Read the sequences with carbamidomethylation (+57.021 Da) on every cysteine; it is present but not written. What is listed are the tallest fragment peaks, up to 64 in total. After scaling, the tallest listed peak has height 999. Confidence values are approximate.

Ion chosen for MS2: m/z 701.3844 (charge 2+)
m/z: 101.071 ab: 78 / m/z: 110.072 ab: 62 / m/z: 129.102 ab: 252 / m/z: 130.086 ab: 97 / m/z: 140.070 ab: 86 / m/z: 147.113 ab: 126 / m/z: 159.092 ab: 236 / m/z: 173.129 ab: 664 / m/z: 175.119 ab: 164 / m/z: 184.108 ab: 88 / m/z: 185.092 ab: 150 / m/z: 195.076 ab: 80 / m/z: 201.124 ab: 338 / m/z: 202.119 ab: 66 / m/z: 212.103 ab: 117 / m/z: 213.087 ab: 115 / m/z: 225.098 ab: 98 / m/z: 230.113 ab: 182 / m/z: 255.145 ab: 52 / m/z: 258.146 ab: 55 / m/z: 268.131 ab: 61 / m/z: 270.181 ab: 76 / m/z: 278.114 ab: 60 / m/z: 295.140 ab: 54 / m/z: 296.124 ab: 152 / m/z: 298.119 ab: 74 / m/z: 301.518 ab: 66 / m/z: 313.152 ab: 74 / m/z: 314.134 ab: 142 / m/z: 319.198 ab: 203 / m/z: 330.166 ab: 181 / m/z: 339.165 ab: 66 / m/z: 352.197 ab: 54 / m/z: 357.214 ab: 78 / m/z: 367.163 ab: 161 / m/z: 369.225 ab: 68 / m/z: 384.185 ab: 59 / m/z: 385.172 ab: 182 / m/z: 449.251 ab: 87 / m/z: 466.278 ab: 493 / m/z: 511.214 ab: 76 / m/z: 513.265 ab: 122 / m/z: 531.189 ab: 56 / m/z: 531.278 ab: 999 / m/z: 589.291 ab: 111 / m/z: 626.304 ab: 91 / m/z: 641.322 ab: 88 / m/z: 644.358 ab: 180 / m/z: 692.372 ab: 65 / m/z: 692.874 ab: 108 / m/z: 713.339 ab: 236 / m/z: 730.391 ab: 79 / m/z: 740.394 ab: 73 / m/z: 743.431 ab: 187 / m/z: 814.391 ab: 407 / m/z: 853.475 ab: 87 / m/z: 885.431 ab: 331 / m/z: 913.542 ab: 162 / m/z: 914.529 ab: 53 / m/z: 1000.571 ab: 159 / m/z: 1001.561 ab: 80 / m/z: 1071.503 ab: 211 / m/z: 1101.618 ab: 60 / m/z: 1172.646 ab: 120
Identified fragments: [(101.071, "a1"), (129.102, "y1-H2O"), (130.086, "y1-NH3"), (147.113, "y1"), (201.124, "y2-NH3"), (202.119, "a2"), (212.103, "b2-H2O"), (213.087, "b2-NH3"), (230.113, "b2"), (258.146, "internal-SGL"), (270.181, "internal-GLV"), (313.152, "b3-H2O"), (314.134, "b3-NH3"), (319.198, "y3"), (357.214, "internal-SGLV"), (384.185, "b4-H2O"), (385.172, "b4-NH3"), (513.265, "y5-H2O"), (531.278, "y5"), (641.322, "b7-H2O"), (644.358, "y6"), (692.372, "p-H2O^2"), (692.874, "p-NH3^2"), (740.394, "b8-H2O"), (743.431, "y7"), (853.475, "b9-H2O"), (913.542, "y9"), (1000.571, "y10"), (1172.646, "y12")]
Interpretation: QTTASGLVIPDTAK
Match confidence: confident, 99%
Error: +2.2 ppm
Bonds covered: 8 of 13
Source protein: Co-chaperonin GroES (groES, A0ABY6IA13)
Protein positions: 26-39
Taxon: Streptomyces peucetius
Observed mass: 1400.754 Da

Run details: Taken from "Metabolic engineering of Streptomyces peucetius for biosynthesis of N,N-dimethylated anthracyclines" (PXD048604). The sample analysed here came from Streptomyces peucetius subsp. caesius. Digestion was done with trypsin. These are HCD spectra acquired on Q Exactive HF.